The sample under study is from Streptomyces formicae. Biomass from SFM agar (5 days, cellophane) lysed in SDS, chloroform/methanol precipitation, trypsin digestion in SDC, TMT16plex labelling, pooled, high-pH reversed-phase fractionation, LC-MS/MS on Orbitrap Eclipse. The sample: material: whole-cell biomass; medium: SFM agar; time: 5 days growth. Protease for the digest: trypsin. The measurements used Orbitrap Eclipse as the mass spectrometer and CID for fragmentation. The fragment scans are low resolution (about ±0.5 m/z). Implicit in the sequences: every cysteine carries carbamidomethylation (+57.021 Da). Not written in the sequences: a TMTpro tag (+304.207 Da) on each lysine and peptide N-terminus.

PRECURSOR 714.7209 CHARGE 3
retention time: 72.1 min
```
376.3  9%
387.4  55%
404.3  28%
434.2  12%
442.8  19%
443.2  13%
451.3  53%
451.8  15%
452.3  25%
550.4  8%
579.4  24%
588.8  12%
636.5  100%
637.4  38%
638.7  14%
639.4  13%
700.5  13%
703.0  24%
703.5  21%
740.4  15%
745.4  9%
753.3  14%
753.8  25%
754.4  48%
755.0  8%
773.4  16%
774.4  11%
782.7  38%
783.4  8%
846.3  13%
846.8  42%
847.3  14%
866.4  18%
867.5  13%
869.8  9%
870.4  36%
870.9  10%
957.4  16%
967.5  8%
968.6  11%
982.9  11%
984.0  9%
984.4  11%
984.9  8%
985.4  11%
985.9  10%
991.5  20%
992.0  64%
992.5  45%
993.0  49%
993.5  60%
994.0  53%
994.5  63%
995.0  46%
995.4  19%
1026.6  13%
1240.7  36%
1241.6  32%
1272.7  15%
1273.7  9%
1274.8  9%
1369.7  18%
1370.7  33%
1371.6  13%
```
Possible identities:
#1 VWYLTGTDEHGQK: high
Mods: only the fixed ones
Monoisotopic mass: 2141.1402 Da
Mass error: +0.3 ppm
Share of listed intensity explained: 41%
Backbone bonds with an ion: 9 of 12
Protein: Methionine--tRNA ligase (metG, A0ABY3WHZ4)
Residues: 56-68
Measured neutral mass: 2141.141 Da
Assigned peaks: a1 376.3, y4^2+ 387.4, b1 404.3, y1 451.3, y5^2+ 451.8, y2 579.4, y8^2+ 588.8, y3 636.5, y3 M+1 637.4, y9^2+ 638.7, b3 753.3, b10^2+ 753.8, y4 773.4, b11^2+ 782.7, b12^2+ 846.8, b4 866.4, y12^2+ 870.4, b5 967.5, b8 1240.7, b8 M+1 1241.6, b9 1369.7